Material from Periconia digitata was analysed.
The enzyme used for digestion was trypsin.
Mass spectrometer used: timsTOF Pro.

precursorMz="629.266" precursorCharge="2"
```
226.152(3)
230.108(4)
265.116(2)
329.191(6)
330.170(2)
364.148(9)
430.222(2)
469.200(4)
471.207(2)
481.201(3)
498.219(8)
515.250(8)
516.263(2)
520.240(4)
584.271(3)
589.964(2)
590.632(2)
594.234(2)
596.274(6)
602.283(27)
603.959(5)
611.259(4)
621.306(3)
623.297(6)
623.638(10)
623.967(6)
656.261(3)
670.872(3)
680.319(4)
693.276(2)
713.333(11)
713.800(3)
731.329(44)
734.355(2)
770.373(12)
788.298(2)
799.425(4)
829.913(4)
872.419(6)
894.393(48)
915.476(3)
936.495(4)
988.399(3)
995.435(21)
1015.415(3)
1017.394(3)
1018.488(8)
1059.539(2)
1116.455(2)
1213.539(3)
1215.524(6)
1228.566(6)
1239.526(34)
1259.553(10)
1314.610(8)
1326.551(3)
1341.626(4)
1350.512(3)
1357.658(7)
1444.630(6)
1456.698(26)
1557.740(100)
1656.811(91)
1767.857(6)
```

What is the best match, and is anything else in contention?
DFTYESGEGPR - very strong

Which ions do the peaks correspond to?
y3 (329.191); b3 (364.148); y9^2+ (498.219); y5 (515.250); y6-18 (584.271); y6 (602.283); b5 (656.261); y7-18 (713.333); y7 (731.329); y8 (894.393); y9 (995.435)

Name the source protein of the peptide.
Cofilin (PDIGIT_LOCUS6735, A0A9W4UET0), residues 212 to 222.

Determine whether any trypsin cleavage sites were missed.
None present.

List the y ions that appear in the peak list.
y3, y5, y6, y7, y8 and y9.